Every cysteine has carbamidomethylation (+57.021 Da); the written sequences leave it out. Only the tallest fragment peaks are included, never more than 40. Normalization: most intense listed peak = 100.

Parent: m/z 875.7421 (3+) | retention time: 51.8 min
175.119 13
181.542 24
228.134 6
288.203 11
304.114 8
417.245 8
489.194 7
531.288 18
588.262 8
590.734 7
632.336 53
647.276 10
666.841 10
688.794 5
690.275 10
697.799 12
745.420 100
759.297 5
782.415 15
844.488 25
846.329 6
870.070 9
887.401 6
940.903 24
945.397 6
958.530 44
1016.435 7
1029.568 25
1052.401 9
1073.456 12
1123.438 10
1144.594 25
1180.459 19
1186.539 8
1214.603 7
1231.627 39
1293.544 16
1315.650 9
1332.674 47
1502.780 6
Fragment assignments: y1 (175.119), b2 (228.134), y2 (288.203), int. TSD (304.114), y3 (417.245), y4 (531.288), y5 (632.336), y12++ (666.841), y6 (745.420), y7 (844.488), parent-NH3+++ (870.070), y8 (958.530), y9 (1029.568), b9 (1052.401), b10 (1123.438), y10 (1144.594), b11 (1180.459), y11-NH3 (1214.603), y11 (1231.627), b12 (1293.544), y12-NH3 (1315.650), y12 (1332.674), y14 (1502.780)
Top hit: LNEDM[+31.9898]ACSVAGITSDANVLTNELR (85%)
Modified residues: dioxidation on M5 | Chemical formula: C105H177N31O43S2 | Precursor mass error: -0.5 ppm | Intensity explained: 75% | From protein: Proteasome subunit alpha type-4 (PSMA4, P25789) | Residues: 68-91 | Order not shown by the fragments: L1-N2, E3-V9

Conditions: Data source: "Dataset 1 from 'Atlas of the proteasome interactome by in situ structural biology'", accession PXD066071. Source organism: Homo sapiens. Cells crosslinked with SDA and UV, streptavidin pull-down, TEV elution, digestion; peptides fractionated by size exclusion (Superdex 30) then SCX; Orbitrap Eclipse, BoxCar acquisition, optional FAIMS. Experimental condition: treatment: in situ SDA crosslinking with UV; fraction: SEC fraction 6. The sample was digested using trypsin. MS instrument: Orbitrap Eclipse.